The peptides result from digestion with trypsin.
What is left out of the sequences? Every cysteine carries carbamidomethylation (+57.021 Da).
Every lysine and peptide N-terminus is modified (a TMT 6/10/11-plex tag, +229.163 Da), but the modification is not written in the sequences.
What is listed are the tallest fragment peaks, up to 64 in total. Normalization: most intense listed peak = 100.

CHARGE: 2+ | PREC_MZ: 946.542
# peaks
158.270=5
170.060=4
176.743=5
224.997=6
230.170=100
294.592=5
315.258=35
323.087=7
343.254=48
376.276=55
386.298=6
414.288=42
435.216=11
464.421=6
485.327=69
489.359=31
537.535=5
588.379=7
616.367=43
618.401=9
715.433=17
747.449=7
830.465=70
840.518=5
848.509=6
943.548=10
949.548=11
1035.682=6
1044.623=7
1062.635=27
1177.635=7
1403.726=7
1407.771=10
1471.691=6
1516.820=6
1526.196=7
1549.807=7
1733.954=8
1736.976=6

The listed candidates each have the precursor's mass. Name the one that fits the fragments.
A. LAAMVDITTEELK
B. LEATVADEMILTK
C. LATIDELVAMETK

The answer is LAAMVDITTEELK, option A.

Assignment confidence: very high, 99%
Fragment annotation: {"whole tag": 230.17, "a_1": 315.26, "b_1": 343.25, "y_1": 376.28, "a_2": 386.30, "b_2": 414.29, "b_3": 485.33, "y_2": 489.36, "b_4": 616.37, "y_3": 618.40, "b_5": 715.43, "y_4": 747.45, "b_6": 830.47, "y_5": 848.51, "b_7": 943.55, "y_6": 949.55, "y_7-H2O": 1044.62, "y_7": 1062.64, "y_8": 1177.64, "b_11": 1403.73, "y_10": 1407.77, "b_12": 1516.82, "y_12": 1549.81}